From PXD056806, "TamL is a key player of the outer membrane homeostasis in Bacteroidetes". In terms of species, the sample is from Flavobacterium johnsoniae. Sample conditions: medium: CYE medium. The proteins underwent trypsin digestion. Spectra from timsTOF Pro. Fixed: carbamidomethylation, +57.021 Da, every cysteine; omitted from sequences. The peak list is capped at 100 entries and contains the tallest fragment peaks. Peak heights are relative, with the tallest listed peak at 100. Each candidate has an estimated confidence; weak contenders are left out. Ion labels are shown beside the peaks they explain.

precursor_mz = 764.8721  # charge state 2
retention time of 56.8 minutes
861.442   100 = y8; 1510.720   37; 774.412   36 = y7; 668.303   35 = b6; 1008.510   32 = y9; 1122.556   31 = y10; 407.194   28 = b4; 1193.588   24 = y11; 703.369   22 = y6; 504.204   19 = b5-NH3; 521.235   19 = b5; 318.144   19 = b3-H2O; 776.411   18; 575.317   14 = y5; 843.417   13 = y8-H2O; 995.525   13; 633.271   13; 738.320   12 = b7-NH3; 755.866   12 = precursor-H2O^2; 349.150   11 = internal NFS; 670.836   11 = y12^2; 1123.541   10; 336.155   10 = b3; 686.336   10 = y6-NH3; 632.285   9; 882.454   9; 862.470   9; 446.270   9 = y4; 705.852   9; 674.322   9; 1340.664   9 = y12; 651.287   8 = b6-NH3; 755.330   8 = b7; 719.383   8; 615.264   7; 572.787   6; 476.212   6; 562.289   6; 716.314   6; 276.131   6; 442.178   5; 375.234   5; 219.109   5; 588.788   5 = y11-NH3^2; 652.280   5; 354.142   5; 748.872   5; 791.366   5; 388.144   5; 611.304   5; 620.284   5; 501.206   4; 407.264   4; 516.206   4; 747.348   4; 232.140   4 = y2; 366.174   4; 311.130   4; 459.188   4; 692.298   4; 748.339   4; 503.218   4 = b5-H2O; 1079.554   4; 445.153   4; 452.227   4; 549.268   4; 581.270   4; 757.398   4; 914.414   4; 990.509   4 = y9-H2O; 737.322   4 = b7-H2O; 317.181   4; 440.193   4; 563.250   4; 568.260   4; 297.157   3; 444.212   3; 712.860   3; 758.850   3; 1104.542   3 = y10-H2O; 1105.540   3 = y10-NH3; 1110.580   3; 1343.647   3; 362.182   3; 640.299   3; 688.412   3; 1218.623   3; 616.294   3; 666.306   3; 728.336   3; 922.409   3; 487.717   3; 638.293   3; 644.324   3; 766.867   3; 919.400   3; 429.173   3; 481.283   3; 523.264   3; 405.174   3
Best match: STFANFSAQETLGR
Confidence: high
Next best: none close
Theoretical neutral mass: 1527.7318 Da
Backbone bonds with an ion: 10 of 13
Species: Flavobacterium johnsoniae
Order not fixed by the main ion series: S1-T2, T11-L12, G13-R14